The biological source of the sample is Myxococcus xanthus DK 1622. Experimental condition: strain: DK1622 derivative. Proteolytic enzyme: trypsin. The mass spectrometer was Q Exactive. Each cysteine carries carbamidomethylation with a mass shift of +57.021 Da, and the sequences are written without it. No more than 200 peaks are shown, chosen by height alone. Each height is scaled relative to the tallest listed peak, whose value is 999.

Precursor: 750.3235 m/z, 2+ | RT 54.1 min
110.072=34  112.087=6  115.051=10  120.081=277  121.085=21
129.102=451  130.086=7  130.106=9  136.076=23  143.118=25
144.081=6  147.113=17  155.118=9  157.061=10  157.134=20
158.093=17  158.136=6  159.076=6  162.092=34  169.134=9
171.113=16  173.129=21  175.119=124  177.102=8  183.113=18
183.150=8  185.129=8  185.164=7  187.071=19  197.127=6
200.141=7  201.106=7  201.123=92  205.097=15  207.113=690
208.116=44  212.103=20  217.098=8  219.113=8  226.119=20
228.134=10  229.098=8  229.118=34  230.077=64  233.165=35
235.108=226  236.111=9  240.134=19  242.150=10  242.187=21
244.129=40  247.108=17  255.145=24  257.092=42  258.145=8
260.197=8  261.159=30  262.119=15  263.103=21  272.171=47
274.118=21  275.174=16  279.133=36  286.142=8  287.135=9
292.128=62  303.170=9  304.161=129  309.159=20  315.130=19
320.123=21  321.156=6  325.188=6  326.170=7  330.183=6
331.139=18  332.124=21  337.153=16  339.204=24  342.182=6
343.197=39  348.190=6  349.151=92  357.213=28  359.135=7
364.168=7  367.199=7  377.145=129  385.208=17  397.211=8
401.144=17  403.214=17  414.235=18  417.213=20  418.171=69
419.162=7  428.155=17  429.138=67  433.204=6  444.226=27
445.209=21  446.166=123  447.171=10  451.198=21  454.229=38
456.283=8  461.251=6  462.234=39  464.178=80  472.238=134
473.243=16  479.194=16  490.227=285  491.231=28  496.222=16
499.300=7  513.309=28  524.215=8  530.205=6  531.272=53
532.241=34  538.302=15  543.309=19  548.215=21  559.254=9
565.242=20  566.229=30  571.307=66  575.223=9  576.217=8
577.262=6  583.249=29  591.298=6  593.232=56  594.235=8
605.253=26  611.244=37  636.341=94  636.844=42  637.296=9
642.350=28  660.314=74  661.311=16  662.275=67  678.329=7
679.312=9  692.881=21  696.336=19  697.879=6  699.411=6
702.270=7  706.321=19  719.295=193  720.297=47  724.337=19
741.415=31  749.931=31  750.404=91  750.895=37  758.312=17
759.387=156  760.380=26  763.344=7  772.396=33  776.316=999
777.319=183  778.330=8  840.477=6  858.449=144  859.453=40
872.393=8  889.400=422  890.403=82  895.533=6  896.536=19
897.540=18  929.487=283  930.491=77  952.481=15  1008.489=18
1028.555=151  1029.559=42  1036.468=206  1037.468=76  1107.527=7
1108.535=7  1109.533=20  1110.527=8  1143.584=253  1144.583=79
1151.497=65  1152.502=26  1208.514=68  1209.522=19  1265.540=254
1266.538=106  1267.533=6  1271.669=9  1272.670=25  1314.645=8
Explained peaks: 175.119 y1 +R; 304.161 y2 +E; 433.204 y3 +E; 490.227 y4 +G; 605.253 y5 +D; 662.275 y6 +G; 719.295 y7 +G; 776.316 y8 +G; 889.400 y9 +L; 445.209 y9²⁺; 1036.468 y10 +F; 1151.497 y11 +D; 1208.514 y12 +G; 1265.540 y13 +G; 235.108 b2 +SF; 292.128 b3 +G; 349.151 b4 +G; 464.178 b5 +D; 611.244 b6 +F; 724.337 b7 +L; 158.093 y1-NH3; 287.135 y2-NH3; 702.270 y7-NH3; 758.312 y8-H2O; 217.098 b2-H2O; 274.118 b3-H2O; 331.139 b4-H2O; 446.166 b5-H2O; 593.232 b6-H2O; 706.321 b7-H2O; 763.344 b8-H2O; 207.113 a2; 321.156 a4; 583.249 a6; 696.336 a7; 115.051 internal-GG; 143.118 internal-LG-CO; 159.076 internal-GE-CO; 171.113 internal-LG; 177.102 internal-FG-CO; 187.071 internal-GE; 205.097 internal-FG; 228.134 internal-LGG; 230.077 internal-GGD; 233.165 internal-FL-CO; 261.159 internal-FL; 262.119 internal-FGG; 263.103 internal-DF; 320.123 internal-GDF; 377.145 internal-FGGD; 112.087 immonium R-NH3; 120.081 immonium F; 121.085 immonium F isotope; 208.116 a2 isotope; 236.111 b2 isotope; 447.171 b5-H2O isotope; 491.231 y4 isotope; 594.235 b6-H2O isotope; 720.297 y7 isotope; 777.319 y8 isotope; 890.403 y9 isotope; 1037.468 y10 isotope; 1152.502 y11 isotope; 1209.522 y12 isotope; 1266.538 y13 isotope; 1267.533 y13 2nd isotope
Interpretation: SFGGDFLGGGDGEER, 0.99
PTMs: none
Monoisotopic mass: 1498.6325 Da
Error: -0.0 ppm
Explained intensity: 57%
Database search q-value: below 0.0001
From protein: DNA-directed RNA polymerase subunit beta (rpoB, Q1D7U3)
Observed mass: 1498.632 Da
Order not shown by the fragments: S1-F2
Another precursor seems to contribute: DLKDVAVVEQMPR [z=2] - 229.118 b2; 272.171 y2; 357.213 b3; 403.214 y3; 472.238 b4; 531.272 y4; 571.307 b5; 642.350 b6; 660.314 y5; 741.415 b7; 759.387 y6; 840.477 b8; 858.449 y7; 929.487 y8; 1028.555 y9; 1143.584 y10